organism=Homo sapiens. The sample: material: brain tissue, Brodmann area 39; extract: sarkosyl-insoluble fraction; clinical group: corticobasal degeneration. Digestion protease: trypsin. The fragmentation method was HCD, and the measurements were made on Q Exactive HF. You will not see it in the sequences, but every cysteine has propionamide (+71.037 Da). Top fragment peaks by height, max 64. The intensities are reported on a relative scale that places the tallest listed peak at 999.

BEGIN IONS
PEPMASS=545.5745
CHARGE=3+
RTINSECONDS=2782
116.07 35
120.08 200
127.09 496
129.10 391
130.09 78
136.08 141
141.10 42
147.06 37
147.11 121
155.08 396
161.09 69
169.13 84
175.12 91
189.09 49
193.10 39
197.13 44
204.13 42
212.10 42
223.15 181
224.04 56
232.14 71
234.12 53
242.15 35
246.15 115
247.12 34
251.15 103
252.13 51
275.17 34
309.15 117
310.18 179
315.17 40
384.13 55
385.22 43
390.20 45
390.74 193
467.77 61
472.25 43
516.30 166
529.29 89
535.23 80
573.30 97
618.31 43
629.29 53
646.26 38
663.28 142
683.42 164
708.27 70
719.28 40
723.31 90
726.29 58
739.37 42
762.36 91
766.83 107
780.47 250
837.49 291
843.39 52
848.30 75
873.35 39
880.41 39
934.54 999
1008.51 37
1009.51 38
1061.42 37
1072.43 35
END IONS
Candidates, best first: {"HMDPSGTFVQCDAR": "90%"}
Theoretical neutral mass: 1633.6977 Da
Matched intensity: 14%
Protein match: Proteasome subunit alpha type-5 (PSMA5, P28066)
Protein positions: 155-168
Neutral mass: 1633.702 Da
Order taken from the database: H1-D3, P4-T7, C11-D12
Assignments: F immonium 120.08; y(1) 175.12; y(2) 246.15; b(3) 384.13; y(4) 535.23; y(5)-NH3 646.26; y(5) 663.28; b(7)-H2O 708.27; b(7) 726.29; y(6) 762.36; b(8) 873.35